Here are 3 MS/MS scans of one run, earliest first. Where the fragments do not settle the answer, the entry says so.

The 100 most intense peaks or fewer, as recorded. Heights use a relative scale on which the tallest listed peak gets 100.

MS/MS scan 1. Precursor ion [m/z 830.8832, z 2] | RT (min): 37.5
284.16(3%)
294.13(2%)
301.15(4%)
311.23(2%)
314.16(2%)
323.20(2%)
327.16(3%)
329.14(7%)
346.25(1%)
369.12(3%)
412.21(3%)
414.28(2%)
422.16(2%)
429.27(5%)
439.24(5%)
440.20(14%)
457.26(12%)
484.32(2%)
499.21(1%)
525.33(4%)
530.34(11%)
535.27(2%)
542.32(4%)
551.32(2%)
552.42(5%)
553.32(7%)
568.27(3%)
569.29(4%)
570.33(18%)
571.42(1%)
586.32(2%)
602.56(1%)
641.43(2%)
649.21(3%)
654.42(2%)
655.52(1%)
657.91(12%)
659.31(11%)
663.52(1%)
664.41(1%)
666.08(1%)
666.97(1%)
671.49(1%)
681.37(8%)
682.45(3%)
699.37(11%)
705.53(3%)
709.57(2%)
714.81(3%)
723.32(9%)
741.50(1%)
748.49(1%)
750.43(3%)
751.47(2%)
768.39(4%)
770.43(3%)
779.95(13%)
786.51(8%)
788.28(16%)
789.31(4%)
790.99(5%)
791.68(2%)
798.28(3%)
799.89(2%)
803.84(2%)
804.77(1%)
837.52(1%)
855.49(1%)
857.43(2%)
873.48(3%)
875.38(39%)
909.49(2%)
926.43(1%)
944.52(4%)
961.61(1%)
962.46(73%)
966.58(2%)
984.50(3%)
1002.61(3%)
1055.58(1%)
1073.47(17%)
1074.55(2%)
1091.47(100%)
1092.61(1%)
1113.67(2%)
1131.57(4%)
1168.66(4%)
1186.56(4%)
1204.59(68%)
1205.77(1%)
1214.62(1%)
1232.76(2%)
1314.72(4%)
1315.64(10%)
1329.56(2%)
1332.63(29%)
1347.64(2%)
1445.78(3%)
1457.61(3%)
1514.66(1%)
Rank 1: no reliable match

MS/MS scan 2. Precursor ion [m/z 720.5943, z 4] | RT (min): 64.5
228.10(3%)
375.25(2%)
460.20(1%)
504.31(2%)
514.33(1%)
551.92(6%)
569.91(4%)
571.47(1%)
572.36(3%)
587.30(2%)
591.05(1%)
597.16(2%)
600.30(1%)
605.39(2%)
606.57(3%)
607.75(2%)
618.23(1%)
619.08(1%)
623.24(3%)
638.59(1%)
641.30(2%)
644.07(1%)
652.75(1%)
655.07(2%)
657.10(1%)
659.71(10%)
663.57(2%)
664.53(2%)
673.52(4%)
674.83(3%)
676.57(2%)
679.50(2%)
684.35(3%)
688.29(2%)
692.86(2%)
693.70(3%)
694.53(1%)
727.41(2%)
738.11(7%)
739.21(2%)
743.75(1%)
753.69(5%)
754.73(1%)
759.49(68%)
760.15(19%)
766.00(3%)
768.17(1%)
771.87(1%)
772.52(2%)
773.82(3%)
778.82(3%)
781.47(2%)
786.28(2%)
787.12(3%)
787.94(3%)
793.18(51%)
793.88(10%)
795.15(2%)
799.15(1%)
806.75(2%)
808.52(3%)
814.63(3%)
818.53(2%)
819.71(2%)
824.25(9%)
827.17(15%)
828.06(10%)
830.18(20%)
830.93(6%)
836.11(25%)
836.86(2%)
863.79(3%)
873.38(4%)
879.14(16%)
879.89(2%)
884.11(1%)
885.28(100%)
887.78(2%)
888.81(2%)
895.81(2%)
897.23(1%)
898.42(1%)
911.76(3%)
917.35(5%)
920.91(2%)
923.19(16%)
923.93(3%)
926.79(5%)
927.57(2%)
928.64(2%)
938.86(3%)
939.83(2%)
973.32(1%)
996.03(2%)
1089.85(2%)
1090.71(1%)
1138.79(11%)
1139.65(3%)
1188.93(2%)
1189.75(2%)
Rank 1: INFQ[Deamidated]TPGMLSHPPIPITDM[Oxidation]AEHMER (0.75); INFQ[Deamidated]TPGMLSHPPIPITDMAEHM[Oxidation]ER (0.10)
These differ only in where the modification sits.
Explained peaks (best match):
b2 228.10
y4 572.36
b5-H2O 587.30
y6 772.52
y21^3 793.18
y14^2 827.17
y22^3 836.11
y23-H2O^3 or y23-NH3^3 879.14
y24^3 or b17^2 923.19
y16^2 938.86

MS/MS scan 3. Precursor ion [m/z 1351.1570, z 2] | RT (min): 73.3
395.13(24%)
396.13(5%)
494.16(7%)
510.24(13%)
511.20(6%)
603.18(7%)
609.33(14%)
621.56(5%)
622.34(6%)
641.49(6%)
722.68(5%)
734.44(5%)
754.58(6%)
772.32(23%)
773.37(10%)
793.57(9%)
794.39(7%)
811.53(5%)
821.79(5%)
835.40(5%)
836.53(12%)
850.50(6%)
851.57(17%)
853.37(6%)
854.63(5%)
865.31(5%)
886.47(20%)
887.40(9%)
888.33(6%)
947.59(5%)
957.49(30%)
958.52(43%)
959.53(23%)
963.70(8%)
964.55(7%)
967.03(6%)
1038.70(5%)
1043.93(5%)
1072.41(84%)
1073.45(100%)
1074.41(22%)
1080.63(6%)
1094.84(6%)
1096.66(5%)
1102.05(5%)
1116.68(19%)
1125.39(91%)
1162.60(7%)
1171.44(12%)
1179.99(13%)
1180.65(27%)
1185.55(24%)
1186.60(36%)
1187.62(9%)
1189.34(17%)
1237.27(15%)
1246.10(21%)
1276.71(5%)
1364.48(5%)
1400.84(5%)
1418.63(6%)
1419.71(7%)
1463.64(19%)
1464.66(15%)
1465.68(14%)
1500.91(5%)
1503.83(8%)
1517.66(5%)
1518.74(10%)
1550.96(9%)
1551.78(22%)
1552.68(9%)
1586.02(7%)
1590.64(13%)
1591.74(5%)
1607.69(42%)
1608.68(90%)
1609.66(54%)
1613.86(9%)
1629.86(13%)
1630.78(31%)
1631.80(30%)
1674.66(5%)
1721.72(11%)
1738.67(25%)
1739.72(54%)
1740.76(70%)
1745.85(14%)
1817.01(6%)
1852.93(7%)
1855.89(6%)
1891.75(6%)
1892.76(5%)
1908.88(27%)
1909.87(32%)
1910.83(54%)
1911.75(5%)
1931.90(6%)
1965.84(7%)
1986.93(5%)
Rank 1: VILQPLEGIMGSDYIN[Deamidated]ANYVDGYR (0.70); VILQPLEGIMGSDYINAN[Deamidated]YVDGYR (0.25)
These differ only in where the modification sits.
Explained peaks (best match):
y3 395.13
y3 iso1 396.13
y4 510.24
y4 iso1 511.20
y5 609.33
y6 772.32
y6 iso1 773.37
b7 793.57
b8 850.50
y7 886.47
y7 iso1 887.40
y8 957.49
b9 963.70
y9 1072.41
y10 1185.55
y12 1463.64
y12 iso1 1464.66
y14-NH3 1590.64
y14-NH3 iso1 1591.74
y14 1607.69
b15 1629.86
y15-NH3 1721.72
y15 1738.67
y17-NH3 1891.75
y17-NH3 iso1 1892.76
y17 1908.88
y17 iso1 1909.87

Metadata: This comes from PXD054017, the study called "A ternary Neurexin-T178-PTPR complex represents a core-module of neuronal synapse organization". The study covers Mus musculus and Rattus norvegicus. Sample conditions: material: brain membrane fraction; treatment: affinity purification with anti-PTPRS; method: Orbitrap Elite, CID top10. The digesting enzyme was trypsin. Fragment ions were generated by CID. Fragment m/z values are accurate only to about 0.5.